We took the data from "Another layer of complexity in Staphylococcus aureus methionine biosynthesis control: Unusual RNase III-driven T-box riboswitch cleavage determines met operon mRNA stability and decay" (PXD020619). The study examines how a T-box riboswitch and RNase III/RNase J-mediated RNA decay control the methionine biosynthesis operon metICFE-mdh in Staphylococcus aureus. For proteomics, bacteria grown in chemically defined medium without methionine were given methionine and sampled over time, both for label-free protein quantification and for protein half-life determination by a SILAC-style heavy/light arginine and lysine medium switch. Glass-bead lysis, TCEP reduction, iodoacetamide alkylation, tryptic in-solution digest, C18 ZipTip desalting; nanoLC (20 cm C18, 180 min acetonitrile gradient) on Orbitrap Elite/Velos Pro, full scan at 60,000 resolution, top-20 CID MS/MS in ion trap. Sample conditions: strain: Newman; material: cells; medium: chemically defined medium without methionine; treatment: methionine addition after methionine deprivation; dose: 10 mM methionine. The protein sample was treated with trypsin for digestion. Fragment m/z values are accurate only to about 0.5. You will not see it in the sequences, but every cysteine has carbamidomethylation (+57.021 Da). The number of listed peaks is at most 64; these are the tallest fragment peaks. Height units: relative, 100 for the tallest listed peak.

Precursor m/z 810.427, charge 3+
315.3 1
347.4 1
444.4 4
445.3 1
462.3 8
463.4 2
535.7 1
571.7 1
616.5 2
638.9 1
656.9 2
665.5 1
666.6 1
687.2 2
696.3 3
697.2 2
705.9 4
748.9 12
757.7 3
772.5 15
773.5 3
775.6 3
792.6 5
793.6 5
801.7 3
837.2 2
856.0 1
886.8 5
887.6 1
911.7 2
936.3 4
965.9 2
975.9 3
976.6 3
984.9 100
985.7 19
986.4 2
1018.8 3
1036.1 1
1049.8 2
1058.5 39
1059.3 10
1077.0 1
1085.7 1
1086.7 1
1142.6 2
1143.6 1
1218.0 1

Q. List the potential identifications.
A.
- DAKFPVVQNVNAQGETDKEVIK - very high, 99%

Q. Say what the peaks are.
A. 616.5 [y5], 1018.8 [y9], 837.2 [y15++], 886.8 [y16++], 936.3 [y17++], 984.9 [y18++], 1058.5 [y19++], 705.9 [y19+++], 748.9 [y20+++], 772.5 [y21+++], 462.3 [b4], 757.7 [b7], 1142.6 [b21++], 444.4 [b4-H2O], 445.3 [b4-H2O M+1], 463.4 [b4 M+1]

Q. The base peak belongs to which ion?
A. m/z 984.9 is assigned as y18++, that is, the last 18 residues (PVVQNVNAQGETDKEVIK), charge 2+.

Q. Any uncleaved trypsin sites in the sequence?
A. The number of missed sites is 2: after K3 and K18.